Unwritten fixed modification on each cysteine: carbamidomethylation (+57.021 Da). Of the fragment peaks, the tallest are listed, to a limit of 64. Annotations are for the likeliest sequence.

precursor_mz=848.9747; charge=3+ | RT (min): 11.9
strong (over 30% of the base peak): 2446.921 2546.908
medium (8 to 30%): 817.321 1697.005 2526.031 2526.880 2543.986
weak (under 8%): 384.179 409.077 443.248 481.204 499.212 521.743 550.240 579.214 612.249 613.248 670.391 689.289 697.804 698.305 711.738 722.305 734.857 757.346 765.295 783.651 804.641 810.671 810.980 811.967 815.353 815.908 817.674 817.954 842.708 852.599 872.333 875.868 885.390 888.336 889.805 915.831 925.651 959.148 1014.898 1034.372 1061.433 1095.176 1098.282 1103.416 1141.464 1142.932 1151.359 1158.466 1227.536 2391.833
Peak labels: 384.18 -> y6^2+, 711.74 -> y11^2+, 499.21 -> b5, 872.33 -> b8 +EED, 1151.36 -> b19^2+, 521.74 -> y9-H3PO4^2+, 1103.42 -> y18-H3PO4^2+, 481.20 -> b5-H2O
Top candidate: GPSQEEEDNHS(ph)DEEDRAS(ph)EPK - 0.90
Modifications: phosphorylation on S11 and phosphorylation on S18
Mass error: +2.3 ppm
Matched intensity: 5%
Bonds covered: 5 of 20
From protein: Zinc finger CCCH domain-containing protein 18 (ZC3H18, Q86VM9)
Protein positions: 57-77
Neutral mass: 2543.902 Da
Order not shown by the fragments: G1-E5, E6-D8, N9-H10, S11-D15, R16-E19, P20-K21

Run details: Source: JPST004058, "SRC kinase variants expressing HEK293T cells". The sample originates from Homo sapiens. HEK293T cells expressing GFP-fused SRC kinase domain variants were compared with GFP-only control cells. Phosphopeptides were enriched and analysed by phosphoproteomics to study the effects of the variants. Sample conditions: strain: HEK293T; material: cell lysate; extract: TiO2 phosphopeptide enrichment. Proteins were digested with trypsin.